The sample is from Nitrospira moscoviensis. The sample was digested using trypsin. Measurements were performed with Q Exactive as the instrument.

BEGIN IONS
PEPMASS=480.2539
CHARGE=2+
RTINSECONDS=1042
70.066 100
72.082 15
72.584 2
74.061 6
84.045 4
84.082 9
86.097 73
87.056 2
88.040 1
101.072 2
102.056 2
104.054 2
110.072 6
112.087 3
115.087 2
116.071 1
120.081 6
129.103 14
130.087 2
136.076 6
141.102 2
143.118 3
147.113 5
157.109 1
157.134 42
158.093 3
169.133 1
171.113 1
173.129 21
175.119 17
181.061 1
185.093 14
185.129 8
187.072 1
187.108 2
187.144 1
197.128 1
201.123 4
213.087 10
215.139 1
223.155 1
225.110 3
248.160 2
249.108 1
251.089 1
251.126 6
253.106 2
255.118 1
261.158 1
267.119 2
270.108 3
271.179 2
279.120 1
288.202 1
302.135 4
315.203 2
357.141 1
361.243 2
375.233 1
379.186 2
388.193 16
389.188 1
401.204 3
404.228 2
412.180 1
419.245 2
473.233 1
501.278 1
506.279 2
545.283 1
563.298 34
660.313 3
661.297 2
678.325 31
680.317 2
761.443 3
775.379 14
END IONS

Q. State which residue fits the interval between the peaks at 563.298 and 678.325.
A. Here the gap is 115.027, a match for aspartate (D) with its residue mass of 115.027.

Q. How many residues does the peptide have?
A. The peptide is 9 residues long.

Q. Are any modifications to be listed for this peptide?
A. No modification to report.

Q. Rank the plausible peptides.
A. ALPDGSMIR
Match confidence: very strong, 99%

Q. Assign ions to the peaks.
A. imm. P (70.07); imm. L/I (86.10); a2 (157.13); y5 (563.30); y6 (678.33); y1 (175.12); y7^2+ (388.19); y7 (775.38); int(PD-CO) (185.09); int(PD) (213.09); b2 (185.13); imm. R-NH3 (112.09); int(PDG) (270.11); y6-H2O (660.31); y1-NH3 (158.09); y7-H2O^2+ (379.19); y3 (419.25); y4 (506.28); y2-NH3 (271.18); imm. M (104.05); y6-NH3 (661.30); int(PDGS) (357.14); int(GSMI) (389.19); y2 (288.20); y5-H2O (545.28); imm. D (88.04); y1-H2O (157.11)

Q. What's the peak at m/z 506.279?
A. Identity of m/z 506.279: y4 - the last 4 residues (SMIR), charge 1+.

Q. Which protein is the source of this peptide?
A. Multidrug efflux system protein (NITMOv2_0025, A0A0K2G6J6), residues 255 to 263.

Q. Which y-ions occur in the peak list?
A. y1, y2, y3, y4, y5, y6 and y7.